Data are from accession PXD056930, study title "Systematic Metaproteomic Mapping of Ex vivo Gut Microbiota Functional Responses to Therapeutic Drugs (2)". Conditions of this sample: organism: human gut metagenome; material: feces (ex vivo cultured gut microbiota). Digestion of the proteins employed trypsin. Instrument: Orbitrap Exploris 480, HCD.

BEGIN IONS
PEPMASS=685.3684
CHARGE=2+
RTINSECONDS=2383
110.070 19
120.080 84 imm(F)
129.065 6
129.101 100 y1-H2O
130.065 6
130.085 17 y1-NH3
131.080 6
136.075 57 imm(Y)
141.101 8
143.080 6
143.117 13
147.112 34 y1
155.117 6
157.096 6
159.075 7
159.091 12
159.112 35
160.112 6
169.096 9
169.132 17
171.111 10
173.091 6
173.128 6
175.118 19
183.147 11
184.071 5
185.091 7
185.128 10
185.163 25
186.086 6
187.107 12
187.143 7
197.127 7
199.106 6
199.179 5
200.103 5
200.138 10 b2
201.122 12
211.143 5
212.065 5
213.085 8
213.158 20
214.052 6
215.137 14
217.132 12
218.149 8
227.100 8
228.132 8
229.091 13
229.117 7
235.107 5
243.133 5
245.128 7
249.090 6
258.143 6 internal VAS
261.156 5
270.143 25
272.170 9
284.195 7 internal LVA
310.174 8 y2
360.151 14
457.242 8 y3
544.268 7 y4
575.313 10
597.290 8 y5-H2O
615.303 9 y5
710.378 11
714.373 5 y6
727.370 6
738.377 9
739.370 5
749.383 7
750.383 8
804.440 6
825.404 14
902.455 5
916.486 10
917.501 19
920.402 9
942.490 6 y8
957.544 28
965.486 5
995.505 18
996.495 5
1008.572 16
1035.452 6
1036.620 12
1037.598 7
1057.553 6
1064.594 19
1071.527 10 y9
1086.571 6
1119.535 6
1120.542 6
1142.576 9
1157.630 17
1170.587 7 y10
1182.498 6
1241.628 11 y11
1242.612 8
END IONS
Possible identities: {"KAVEDLVASFYK": "confident, 99%"}
Modified residues: none; Molecular formula: C64H100N14O19; Precursor error: -4.9 ppm; Explained intensity: 33%; Observed mass: 1368.722 Da; Cleavage: one end was not made by the enzyme; Stretches of unproven order: D5-L6